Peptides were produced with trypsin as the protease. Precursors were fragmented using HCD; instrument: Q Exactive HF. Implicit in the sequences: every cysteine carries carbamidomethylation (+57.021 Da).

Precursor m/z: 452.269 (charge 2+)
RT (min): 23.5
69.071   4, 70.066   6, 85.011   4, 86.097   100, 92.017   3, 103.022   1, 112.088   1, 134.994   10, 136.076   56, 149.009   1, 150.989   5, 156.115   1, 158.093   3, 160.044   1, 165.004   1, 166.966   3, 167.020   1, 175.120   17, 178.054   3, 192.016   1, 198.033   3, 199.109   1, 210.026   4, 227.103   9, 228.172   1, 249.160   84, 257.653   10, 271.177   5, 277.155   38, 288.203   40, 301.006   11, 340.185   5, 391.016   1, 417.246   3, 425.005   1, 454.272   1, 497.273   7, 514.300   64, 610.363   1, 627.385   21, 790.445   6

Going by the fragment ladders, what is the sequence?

Given a precursor m/z of 452.269 and a charge of 2+, the neutral mass equals 902.523 Da.

y ions, from the C-terminus, starting at water plus a proton (19.018):
y1 175.120: +156.102 = R
y2 288.203: +113.083 = L/I
y3 417.246: +129.043 = E
y4 514.300: +97.054 = P
y5 627.385: +113.085 = L/I
y6 790.445: +163.060 = Y
The gap from the last y ion to the whole peptide (MH+) is 113.09, which corresponds to L/I

The match is IYIPELR (calculated mass 902.523 Da). Telling L from I takes more than these masses.

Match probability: 99%
Annotation: 70.066 [P immonium], 86.097 [L/I immonium], 112.088 [R-NH3 immonium], 136.076 [Y immonium], 158.093 [y_1-NH3+], 175.120 [y_1+], 199.109 [int PE-CO], 227.103 [int PE], 249.160 [a_2+], 257.653 [y_4++], 271.177 [y_2-NH3+], 277.155 [b_2+], 288.203 [y_2+], 340.185 [int IPE], 417.246 [y_3+], 497.273 [y_4-NH3+], 514.300 [y_4+], 610.363 [y_5-NH3+], 627.385 [y_5+], 790.445 [y_6+]